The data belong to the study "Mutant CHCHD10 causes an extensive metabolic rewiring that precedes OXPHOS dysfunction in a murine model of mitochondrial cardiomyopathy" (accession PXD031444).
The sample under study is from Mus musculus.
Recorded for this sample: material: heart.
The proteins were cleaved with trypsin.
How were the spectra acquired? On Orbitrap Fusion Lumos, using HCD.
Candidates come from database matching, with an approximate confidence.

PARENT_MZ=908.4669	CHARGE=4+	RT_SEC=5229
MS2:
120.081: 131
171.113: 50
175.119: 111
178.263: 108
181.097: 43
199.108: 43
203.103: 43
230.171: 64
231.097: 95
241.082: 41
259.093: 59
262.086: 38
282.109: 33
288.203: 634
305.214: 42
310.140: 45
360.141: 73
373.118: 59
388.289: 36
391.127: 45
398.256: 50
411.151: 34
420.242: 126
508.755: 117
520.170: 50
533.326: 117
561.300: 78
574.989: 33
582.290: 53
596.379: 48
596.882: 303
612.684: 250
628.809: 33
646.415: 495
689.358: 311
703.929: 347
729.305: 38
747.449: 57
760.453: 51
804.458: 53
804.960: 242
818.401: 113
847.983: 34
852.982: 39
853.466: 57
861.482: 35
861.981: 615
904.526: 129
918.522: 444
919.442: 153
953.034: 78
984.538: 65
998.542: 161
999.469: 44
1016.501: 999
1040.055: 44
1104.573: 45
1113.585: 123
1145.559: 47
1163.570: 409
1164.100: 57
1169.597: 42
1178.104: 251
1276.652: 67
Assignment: (+304.21)-DLLNK(+304.21)VDSDNLC(+57.02)TEEIFPTEGAGTDLR (near certain, 99%)
Mods: a TMTpro tag on the N-terminus, a TMTpro tag on K5 and carbamidomethylation on C12; Elemental formula: C143[13C]14H254N36[15N]4O55S; Calculated mass: 3629.8380 Da; Mass error: +0.1 ppm; Backbone bonds with an ion: 21 of 26; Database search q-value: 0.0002; Protein: NADH-ubiquinone oxidoreductase 75 kDa subunit, mitochondrial (Ndufs1, Q91VD9); Species: Mus musculus; Order taken from the database: V6-D7, T13-E14, G21-A22, G23-D25
Annotation: 175.12 is y1 | 288.20 is y2 | 561.30 is y5 | 689.36 is y7 | 818.40 is y8 | 919.44 is y9 | 1016.50 is y10 | 508.76 is y10++ | 1163.57 is y11 | 582.29 is y11++ | 1276.65 is y12 | 420.24 is b1 | 533.33 is b2 | 646.42 is b3 | 760.45 is b4 | 596.88 is b5++ | 703.93 is b7++ | 747.45 is b8++ | 804.96 is b9++ | 861.98 is b10++ | 918.52 is b11++ | 998.54 is b12++ | 1113.59 is b14++ | 1178.10 is b15++ | 999.47 is y10-NH3 | 1145.56 is y11-H2O | 852.98 is b10-H2O++ | 853.47 is b10-NH3++ | 1040.06 is b13-H2O++ | 1104.57 is b14-H2O++ | 1169.60 is b15-NH3++ | 171.11 is PT-CO internal | 181.10 is PT-H2O internal | 199.11 is PT internal | 203.10 is TE-CO internal | 231.10 is TE internal | 241.08 is EE-H2O internal | 259.09 is EE internal | 262.09 is C(+57.02)T internal | 360.14 is TEE internal | 373.12 is C(+57.02)TE-H2O internal | 391.13 is C(+57.02)TE internal | 520.17 is C(+57.02)TEE internal | 120.08 is imm. F | 305.21 is whole tag